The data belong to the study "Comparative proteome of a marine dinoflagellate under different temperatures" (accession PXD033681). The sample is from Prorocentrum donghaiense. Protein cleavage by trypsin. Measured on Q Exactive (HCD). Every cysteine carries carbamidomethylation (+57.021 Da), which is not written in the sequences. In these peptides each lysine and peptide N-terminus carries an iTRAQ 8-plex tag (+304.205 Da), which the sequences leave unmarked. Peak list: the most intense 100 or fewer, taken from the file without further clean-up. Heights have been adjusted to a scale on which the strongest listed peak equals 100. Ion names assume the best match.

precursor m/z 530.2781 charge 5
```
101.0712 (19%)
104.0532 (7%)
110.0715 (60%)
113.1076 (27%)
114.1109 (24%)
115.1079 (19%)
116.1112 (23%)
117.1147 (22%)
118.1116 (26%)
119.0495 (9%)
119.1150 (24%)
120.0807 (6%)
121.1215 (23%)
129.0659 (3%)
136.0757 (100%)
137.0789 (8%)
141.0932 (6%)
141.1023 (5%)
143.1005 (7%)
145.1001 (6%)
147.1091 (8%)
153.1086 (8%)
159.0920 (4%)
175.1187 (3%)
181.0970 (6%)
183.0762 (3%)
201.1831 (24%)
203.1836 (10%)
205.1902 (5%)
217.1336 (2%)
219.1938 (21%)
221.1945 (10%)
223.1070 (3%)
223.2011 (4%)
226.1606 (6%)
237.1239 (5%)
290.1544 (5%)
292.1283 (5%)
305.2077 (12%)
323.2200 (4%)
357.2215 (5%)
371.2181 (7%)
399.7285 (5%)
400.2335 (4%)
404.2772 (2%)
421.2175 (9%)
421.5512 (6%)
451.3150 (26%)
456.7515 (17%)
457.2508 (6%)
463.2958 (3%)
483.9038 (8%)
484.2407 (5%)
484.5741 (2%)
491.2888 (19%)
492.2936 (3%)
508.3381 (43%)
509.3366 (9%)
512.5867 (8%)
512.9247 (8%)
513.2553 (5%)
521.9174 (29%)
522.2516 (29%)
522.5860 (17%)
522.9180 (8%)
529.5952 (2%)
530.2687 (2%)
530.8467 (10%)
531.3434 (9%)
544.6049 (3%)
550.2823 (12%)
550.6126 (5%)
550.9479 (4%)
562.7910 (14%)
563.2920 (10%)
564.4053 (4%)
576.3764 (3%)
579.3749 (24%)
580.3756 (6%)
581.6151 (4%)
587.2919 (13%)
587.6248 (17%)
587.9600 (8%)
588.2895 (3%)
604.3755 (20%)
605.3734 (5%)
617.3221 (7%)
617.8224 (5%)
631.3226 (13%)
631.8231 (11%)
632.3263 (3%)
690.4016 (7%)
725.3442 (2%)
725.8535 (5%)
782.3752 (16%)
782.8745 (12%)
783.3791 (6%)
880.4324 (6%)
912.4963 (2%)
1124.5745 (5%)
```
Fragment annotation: 451.32: y1+ +K, 226.16: y1++, 508.34: y2+ +G, 579.37: y3+ +A, 491.29: b1+ +W, 604.38: b2+ +L, 371.22: b3++ +H, 399.73: b4++ +G, 912.50: b5+ +N, 456.75: b5++, 1124.57: b7+ +PD, 562.79: b7++, 631.32: b8++ +H, 421.22: b8+++, 725.34: b10++ +MG, 483.90: b10+++, 782.38: b11++ +N, 521.92: b11+++, 690.40: y4-NH3+, 880.43: b13-H2O++, 463.30: a1+, 576.38: a2+, 129.07: int(AG), 292.13: int(YQ), 101.07: Q immonium, 104.05: M immonium, 110.07: H immonium, 136.08: Y immonium, 159.09: W immonium, 113.11: reporter ion, 114.11: reporter ion, 115.11: reporter ion, 116.11: reporter ion, 117.11: reporter ion, 118.11: reporter ion, 119.12: reporter ion, 121.12: reporter ion, 137.08: Y immonium 13C, 400.23: b4++ 13C, 421.55: b8+++ 13C, 457.25: b5++ 13C, 484.24: b10+++ 13C, 484.57: b10+++ 13C2, 492.29: b1+ 13C, 509.34: y2+ 13C, 522.25: b11+++ 13C, 522.59: b11+++ 13C2, 522.92: b11+++ 13C3, 563.29: b7++ 13C, 580.38: y3+ 13C, 605.37: b2+ 13C, 631.82: b8++ 13C, 632.33: b8++ 13C2, 782.87: b11++ 13C, 783.38: b11++ 13C2
Top hit: WLHGNPDHMGNITYQAGK - high, 99%
Share of listed intensity explained: 72%
Cleavages seen: 12 of 17
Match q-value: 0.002